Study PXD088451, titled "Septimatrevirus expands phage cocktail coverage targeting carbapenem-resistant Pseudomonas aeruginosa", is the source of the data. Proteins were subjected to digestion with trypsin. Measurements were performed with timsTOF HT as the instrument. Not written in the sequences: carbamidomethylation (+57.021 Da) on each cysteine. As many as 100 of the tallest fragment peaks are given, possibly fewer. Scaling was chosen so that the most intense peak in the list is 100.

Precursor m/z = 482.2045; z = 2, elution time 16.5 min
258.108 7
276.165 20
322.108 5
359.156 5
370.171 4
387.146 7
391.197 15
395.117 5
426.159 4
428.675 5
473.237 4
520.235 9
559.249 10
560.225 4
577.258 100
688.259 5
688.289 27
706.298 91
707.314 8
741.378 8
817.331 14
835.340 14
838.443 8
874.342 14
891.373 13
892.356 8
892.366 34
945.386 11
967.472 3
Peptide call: AGEEGEDTR (prob. 99%)
Formula: C36H58N12O19 | Monoisotopic mass: 962.3941 Da | Share of listed intensity explained: 81% | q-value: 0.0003 | Neutral mass: 962.394 Da
Fragment annotation: [(258.108, "b3"), (276.165, "y2"), (359.156, "a4"), (387.146, "b4"), (391.197, "y3"), (426.159, "b5-18"), (520.235, "y4"), (559.249, "y5-18"), (560.225, "y5-17"), (577.258, "y5"), (688.289, "y6-18"), (706.298, "y6"), (817.331, "y7-18"), (835.340, "y7"), (874.342, "y8-18"), (892.366, "y8")]